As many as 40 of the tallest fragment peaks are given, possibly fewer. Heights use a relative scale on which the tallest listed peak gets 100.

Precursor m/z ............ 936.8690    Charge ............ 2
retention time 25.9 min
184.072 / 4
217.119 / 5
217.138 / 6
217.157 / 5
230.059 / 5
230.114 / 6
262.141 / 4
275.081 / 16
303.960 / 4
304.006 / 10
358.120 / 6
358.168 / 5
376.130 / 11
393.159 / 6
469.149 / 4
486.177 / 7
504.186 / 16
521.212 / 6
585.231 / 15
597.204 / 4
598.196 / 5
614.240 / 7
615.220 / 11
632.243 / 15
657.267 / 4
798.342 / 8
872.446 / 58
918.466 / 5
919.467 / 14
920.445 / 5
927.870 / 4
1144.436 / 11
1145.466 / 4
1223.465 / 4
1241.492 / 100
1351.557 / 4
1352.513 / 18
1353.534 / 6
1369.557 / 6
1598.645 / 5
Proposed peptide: C(cam)NTQQPGC(cam)ENVC(cam)YDK (99%)
PTMs: carbamidomethylation on C1, carbamidomethylation on C8 and carbamidomethylation on C12; Formula: C73H113N23O29S3; Monoisotopic mass: 1871.7237 Da; Mass error: -0.1 ppm; Explained intensity: 62%; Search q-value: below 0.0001; Source protein: Gap junction alpha-1 protein (GJA1, P18246); Protein's organism: Bos taurus; Neutral mass: 1871.723 Da
Peak assignments: 230.114 [internal-TQ] | 262.141 [y2] | 275.081 [b2] | 358.120 [b3-H2O] | 376.130 [b3] | 486.177 [b4-H2O] | 504.186 [b4] | 585.231 [y4] | 614.240 [b5-H2O] | 615.220 [b5-NH3] | 632.243 [b5] | 657.267 [internal-PGC(cam)ENV] | 798.342 [y6] | 927.870 [prec-H2O++] | 1144.436 [y9] | 1223.465 [y10-H2O] | 1241.492 [y10] | 1352.513 [y11-NH3] | 1369.557 [y11] | 1598.645 [y13]

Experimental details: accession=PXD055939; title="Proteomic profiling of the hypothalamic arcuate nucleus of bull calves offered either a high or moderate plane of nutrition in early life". In terms of species, the sample is from Bos taurus. Recorded for this sample: material: hypothalamic arcuate nucleus. Proteolytic enzyme: trypsin. Instrument used: Q Exactive HF. Fragmentation used: HCD.